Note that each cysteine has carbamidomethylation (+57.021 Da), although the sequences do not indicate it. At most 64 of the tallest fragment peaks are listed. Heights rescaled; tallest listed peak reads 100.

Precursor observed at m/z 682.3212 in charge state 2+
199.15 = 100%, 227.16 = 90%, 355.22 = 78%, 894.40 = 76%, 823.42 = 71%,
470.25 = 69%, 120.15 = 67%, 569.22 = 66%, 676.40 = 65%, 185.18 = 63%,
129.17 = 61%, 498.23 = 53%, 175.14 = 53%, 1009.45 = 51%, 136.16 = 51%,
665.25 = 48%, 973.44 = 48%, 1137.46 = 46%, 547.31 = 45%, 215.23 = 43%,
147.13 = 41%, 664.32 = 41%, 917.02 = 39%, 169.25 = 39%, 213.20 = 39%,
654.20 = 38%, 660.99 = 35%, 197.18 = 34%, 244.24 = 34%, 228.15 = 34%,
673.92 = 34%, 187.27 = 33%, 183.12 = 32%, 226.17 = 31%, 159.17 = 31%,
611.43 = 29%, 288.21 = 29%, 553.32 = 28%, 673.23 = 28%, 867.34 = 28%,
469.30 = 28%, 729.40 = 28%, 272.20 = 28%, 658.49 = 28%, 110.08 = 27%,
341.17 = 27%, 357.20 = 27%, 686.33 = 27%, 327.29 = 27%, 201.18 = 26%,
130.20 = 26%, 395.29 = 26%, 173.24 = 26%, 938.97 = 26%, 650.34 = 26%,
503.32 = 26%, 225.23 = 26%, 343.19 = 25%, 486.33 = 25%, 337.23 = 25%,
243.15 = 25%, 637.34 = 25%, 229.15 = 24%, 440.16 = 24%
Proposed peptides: {"PEQDAFEAMVAR": "99%"}
Mods: none; Theoretical neutral mass: 1362.6238 Da; Share of listed intensity explained: 38%; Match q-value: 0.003; Measured neutral mass: 1362.628 Da; Residues the ladder does not order: P1-E2, A8-A11
Assignments: imm F 120.15; y1 175.14; a2 199.15; b2 227.16; y3-H2O or a3 327.29; b3-H2O 337.23; b3 355.22; b4 470.25; y5 547.31; y10++ 569.22; precursor-H2O++ 673.23; y6 676.40; y7 823.42; y8 894.40; y9 1009.45; y10 1137.46

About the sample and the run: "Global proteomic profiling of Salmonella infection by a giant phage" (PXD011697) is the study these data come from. Organism of origin: Salmonella phage SPN3US. The sample: material: cells; medium: M9CA medium with glucose. Protease: trypsin. Data acquired on Orbitrap Fusion Lumos. Low-resolution MS/MS; allow 0.5 m/z on fragment masses.